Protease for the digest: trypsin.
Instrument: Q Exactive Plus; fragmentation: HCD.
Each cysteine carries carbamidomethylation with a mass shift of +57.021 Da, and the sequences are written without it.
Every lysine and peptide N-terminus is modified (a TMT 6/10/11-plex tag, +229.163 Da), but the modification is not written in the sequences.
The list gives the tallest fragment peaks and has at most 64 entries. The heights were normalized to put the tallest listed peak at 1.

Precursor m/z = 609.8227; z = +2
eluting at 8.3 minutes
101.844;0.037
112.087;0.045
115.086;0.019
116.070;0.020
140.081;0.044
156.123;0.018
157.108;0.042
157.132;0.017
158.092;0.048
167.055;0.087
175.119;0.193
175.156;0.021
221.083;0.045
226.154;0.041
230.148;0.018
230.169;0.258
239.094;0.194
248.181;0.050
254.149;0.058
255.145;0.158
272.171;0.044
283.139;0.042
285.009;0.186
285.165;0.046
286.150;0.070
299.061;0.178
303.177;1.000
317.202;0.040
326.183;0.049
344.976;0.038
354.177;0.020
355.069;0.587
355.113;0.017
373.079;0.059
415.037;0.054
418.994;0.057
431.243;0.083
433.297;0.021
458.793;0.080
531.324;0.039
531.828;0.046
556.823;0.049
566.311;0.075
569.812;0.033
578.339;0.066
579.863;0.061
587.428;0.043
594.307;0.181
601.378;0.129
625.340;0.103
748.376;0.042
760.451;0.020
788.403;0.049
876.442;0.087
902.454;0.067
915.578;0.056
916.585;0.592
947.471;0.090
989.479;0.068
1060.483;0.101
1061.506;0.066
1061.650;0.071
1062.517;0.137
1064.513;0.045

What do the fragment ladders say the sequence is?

The precursor's neutral mass is 1217.631 Da, given m/z 609.8227 and charge 2+.

Stepping through the y ions from the C-terminus, beginning from water plus a proton (19.018):
y1 175.119: +156.101 = R
y2 272.171: +97.052 = P
y? 625.340: +353.169 = unidentified residues
y? 788.403: +163.063 = Y
y? 902.454: +114.051 = N
The last y ion falls 316.18 short of MH+, which corresponds to S with the terminal +229.16

b series, read from the N-terminus, beginning at a proton (1.007):
b1 317.202: +316.195 = S with the terminal +229.16
b2 431.243: +114.041 = N
b3 594.307: +163.064 = Y
b5 748.376: +154.069 = a mass that would fit G + P
b6 876.442: +128.066 = Q
b7 947.471: +71.029 = A
Last b -> MH+ - H2O (whole peptide): 253.16 = a mass that would fit P + R

What the steps support is SNY(154.069 Da)QAPR; they leave the rest open.

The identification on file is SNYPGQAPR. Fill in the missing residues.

- PG: calculated 154.074, observed 154.069
Whole peptide: calculated 1217.636 Da, measured 1217.631.

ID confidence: very strong
Peak labels: 175.119 y1, 272.171 y2, 625.340 y6, 788.403 y7, 902.454 y8, 317.202 b1, 431.243 b2, 594.307 b3, 748.376 b5, 876.442 b6, 947.471 b7, 157.108 y1-H2O, 158.092 y1-NH3, 255.145 y2-NH3, 326.183 y3-NH3, 566.311 a3, 283.139 int(PGQ), 354.177 int(PGQA), 112.087 imm(R-NH3), 230.169 cleaved tag